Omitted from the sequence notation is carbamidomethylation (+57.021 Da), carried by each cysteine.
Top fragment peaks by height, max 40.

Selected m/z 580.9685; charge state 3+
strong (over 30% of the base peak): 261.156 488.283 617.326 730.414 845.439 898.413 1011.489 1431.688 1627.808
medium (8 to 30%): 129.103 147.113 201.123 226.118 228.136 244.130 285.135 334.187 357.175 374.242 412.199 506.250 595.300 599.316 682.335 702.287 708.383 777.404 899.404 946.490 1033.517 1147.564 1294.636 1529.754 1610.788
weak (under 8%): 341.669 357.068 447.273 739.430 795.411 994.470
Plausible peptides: {"IPVHFNSTDIENLNK": "confident, 99%"}
Mods: none | Formula: C77H121N21O25 | Monoisotopic mass: 1739.8842 Da | Share of listed intensity explained: 87% | Protein: Uncharacterized protein LOC113496321 (LOC113496321, A0A7E5VSG0) | Protein positions: 60-74 | Organism: Trichoplusia ni | Residues whose order the peaks leave open: P2-V3
Fragment matches: {"y14": 1627.81, "y5": 617.33, "y7": 845.44, "b9": 1011.49, "y12": 1431.69, "y6": 730.41, "y2": 261.16, "y4": 488.28, "y1-H2O": 129.10, "y10": 1147.56, "internal-PVHFN": 595.30, "y11": 1294.64, "internal-PVH": 334.19, "y14-NH3": 1610.79, "b6": 708.38, "y8": 946.49, "y5-H2O": 599.32, "y3": 374.24, "b9²⁺": 506.25, "internal-HF": 285.14, "y1": 147.11, "b7-H2O": 777.40, "y9": 1033.52, "internal-PVHFNS": 682.34, "y2-NH3": 244.13, "internal-IEN": 357.18, "internal-NL": 228.14, "b4": 447.27, "b7": 795.41, "b9-NH3": 994.47}

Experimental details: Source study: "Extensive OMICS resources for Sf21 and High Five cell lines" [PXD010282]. Organisms in this study: Spodoptera frugiperda and Trichoplusia ni. Sample details: strain: High Five; material: cells; extract: tryptic peptides, high pH reversed-phase prefractionated; method: MaxQuant Andromeda peak list, HCD FTMS. The sample was digested using trypsin. Where isotope peaks gave a fragment's charge, it was converted to its singly charged m/z.